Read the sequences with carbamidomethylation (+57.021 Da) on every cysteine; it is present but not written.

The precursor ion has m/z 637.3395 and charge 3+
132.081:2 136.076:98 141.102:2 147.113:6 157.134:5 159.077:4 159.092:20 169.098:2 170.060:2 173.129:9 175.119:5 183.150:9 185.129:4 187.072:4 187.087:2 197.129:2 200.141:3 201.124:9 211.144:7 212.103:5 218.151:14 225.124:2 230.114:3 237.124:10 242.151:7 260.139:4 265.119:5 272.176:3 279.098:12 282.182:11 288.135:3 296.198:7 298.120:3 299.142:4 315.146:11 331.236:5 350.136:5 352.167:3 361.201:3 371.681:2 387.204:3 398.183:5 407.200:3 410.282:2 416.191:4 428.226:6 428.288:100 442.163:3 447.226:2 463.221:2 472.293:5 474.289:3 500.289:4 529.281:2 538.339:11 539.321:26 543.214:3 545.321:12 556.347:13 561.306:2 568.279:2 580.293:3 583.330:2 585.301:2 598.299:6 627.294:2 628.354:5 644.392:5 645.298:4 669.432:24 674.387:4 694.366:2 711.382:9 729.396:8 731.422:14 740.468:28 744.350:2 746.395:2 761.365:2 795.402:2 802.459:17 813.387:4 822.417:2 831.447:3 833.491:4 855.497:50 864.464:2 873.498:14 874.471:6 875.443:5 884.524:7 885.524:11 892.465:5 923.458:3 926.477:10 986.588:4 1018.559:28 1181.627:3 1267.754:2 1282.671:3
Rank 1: LSLWQTYYDALQPLAK
Certainty: confident
Modifications: none | Precursor mass error: -1.0 ppm | Matched intensity: 72% | Cleavages seen: 13 of 15 | Taxon: Enterobacter cloacae | Observed mass: 1908.997 Da | Order not shown by the fragments: L1-S2, L3-W4
Fragment annotation: y4 428.288; immonium Y 136.076; y8 855.497; y7 740.468; y9 1018.559; y5-NH3 539.321; y6 669.432; immonium W 159.092; y2 218.151; y5 556.347; int(YD) 279.098; int(WQ) 315.146; int(PLA) 282.182; int(TY-CO) 237.124; b6-H2O 711.382; a2 173.129; b2 201.124; int(PL-CO) 183.150; b6 729.396; b3-H2O 296.198; int(PL) 211.144; int(LQ) 242.151; int(LWQ) 428.226; y1 147.113; int(YDA) 350.136; int(WQT-H2O) 398.183; b7 892.465; int(QT-H2O) 212.103; y3 331.236; int(AL-CO) 157.134; a4 472.293; int(TY) 265.119; int(AL) 185.129; b4 500.289; int(WQT) 416.191; int(DA) 187.072; int(DA-CO) 159.077; y10 1181.627; y11 1282.671; int(QT) 230.114; int(YYD) 442.163; int(SLW) 387.204; int(TYYD) 543.214; y2-H2O 200.141; int(YDAL) 463.221; y4-H2O 410.282; int(LWQT) 529.281; a7 864.464

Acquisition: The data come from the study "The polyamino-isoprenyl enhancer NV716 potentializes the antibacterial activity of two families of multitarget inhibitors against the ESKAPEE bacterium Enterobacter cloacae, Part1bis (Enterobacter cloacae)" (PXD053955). The sample was prepared from Enterobacter cloacae. Sample details: strain: ATCC 23355; material: cell lysate; extract: streptavidin enrichment of click-labelled proteins. Proteins were cut into peptides with trypsin. Measured on Q Exactive Plus. Charge deconvolution was applied to those fragments whose charge was readable.